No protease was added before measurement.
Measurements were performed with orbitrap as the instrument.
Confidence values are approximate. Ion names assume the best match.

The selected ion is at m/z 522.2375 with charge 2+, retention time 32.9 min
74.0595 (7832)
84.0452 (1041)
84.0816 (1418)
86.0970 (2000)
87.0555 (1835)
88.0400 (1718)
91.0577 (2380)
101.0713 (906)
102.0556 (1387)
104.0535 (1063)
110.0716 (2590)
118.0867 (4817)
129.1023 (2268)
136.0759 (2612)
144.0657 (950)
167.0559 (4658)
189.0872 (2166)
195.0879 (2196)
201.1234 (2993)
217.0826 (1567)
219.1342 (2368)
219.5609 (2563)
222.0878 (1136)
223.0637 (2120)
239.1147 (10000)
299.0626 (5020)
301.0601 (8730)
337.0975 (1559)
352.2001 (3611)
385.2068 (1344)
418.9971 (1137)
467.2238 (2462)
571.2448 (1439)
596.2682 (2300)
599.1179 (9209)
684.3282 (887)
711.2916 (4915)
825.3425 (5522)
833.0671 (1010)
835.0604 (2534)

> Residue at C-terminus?
Valine [V].

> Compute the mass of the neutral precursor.
The m/z less the proton mass (1.00728), all multiplied by 2, is 1042.460 Da.

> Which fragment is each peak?
118.0867 (y1), 219.1342 (y2), 239.1147 (b2), 352.2001 (b3), 467.2238 (b4), 596.2682 (b5), 711.2916 (b6), 825.3425 (b7), 201.1234 (y2-18), 74.0595 (a1), 84.0452 (imm. E-18), 86.0970 (imm. L/I), 87.0555 (imm. N), 88.0400 (imm. D), 102.0556 (imm. E), 110.0716 (imm. H)

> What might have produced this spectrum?
1) THIDEDNTV, firm